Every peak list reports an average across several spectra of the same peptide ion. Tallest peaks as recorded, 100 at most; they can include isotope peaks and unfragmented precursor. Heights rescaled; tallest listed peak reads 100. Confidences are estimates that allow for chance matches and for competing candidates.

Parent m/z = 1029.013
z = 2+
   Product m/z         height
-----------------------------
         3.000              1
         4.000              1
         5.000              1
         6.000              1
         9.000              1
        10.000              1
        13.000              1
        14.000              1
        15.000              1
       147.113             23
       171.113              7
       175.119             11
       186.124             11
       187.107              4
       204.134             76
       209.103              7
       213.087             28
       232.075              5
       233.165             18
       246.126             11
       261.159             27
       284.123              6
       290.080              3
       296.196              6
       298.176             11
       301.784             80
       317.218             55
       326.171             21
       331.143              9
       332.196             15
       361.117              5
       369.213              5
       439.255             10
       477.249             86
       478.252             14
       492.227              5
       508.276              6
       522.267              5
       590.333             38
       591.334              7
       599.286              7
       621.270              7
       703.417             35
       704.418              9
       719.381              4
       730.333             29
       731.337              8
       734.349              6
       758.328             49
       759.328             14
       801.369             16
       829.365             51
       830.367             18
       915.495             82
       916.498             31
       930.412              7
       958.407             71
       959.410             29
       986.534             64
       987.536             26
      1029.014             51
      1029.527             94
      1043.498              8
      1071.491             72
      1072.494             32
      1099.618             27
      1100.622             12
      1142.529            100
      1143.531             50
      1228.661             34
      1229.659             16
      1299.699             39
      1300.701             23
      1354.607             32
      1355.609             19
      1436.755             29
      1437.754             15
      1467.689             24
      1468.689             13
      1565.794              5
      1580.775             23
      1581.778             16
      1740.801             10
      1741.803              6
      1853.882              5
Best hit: LFAC(+57.02)EHAEIAPDILC(+57.02)LGK (99%)
Modifications: carbamidomethylation on C4 and carbamidomethylation on C15; Elemental formula: C91H145N23O27S2; Theoretical neutral mass: 2056.0122 Da; Bond coverage: 15 of 17; Taxon: Escherichia coli
Ion assignments: 147.113 is y1, 171.113 is LG internal, 186.124 is y2-H2O, 187.107 is y2-NH3, 204.134 is y2, 209.103 is HA internal, 213.087 is PD internal, 232.075 is AC(+57.02) internal, 233.165 is a2, 261.159 is b2, 284.123 is APD internal, 290.080 is C(+57.02)E internal, 317.218 is y3, 326.171 is PDI internal, 331.143 is C(+57.02)LG internal, 332.196 is b3, 361.117 is AC(+57.02)E internal, 439.255 is PDIL internal, 477.249 is y4, 478.252 is y4 isotope, 492.227 is b4, 590.333 is y5, 591.334 is y5 isotope, 599.286 is PDILC(+57.02) internal, 621.270 is b5, 703.417 is y6, 704.418 is y6 isotope, 730.333 is a6, 731.337 is a6 isotope, 734.349 is b13^2, 758.328 is b6, 759.328 is b6 isotope, 801.369 is a7, 829.365 is b7, 830.367 is b7 isotope, 915.495 is y8, 916.498 is y8 isotope, 930.412 is a8, 958.407 is b8, 959.410 is b8 isotope, 986.534 is y9, 987.536 is y9 isotope, 1029.014 is precursor^2, 1029.527 is precursor^2 isotope, 1043.498 is a9, 1071.491 is b9, 1072.494 is b9 isotope, 1099.618 is y10, 1100.622 is y10 isotope, 1142.529 is b10, 1143.531 is b10 isotope, 1228.661 is y11, 1229.659 is y11 isotope, 1299.699 is y12, 1300.701 is y12 isotope, 1354.607 is b12, 1355.609 is b12 isotope, 1436.755 is y13, 1437.754 is y13 isotope, 1467.689 is b13, 1468.689 is b13 isotope, 1565.794 is y14, 1580.775 is b14, 1581.778 is b14 isotope, 1740.801 is b15, 1741.803 is b15 isotope, 1853.882 is b16

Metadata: Sample from Escherichia coli. Fragmentation: HCD.